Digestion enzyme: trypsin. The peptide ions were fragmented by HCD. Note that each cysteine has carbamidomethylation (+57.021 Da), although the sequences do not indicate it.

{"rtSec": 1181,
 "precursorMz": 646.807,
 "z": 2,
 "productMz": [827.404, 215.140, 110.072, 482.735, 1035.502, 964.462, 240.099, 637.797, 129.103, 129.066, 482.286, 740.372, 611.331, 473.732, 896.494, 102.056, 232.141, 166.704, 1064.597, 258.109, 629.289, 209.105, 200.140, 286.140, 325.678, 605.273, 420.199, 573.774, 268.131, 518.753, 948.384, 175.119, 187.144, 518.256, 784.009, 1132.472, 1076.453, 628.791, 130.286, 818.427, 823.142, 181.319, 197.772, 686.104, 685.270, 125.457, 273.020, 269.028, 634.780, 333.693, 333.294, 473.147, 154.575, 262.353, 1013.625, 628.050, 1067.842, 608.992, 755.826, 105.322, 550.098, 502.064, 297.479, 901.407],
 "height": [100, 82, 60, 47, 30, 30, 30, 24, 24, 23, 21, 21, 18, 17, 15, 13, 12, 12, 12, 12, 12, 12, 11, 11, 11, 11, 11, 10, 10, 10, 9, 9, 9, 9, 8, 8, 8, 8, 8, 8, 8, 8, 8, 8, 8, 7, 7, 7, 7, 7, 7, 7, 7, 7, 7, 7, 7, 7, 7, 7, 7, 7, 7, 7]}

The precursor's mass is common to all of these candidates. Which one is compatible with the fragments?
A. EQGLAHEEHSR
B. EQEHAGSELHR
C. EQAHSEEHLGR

C, that is, EQAHSEEHLGR.

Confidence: confident, 99%
Peaks accounted for: {"a(1)": 102.056, "imm. H": 110.072, "y(1)": 175.119, "internal AH": 209.105, "y(2)": 232.141, "b(2)-18": 240.099, "b(2)": 258.109, "y(8)-18^2+": 473.732, "y(4)": 482.286, "y(8)^2+": 482.735, "y(9)^2+": 518.256, "y(10)-17^2+": 573.774, "y(5)": 611.331, "p-18^2+": 637.797, "y(6)": 740.372, "y(7)": 827.404, "b(8)": 948.384, "y(8)": 964.462, "y(9)": 1035.502}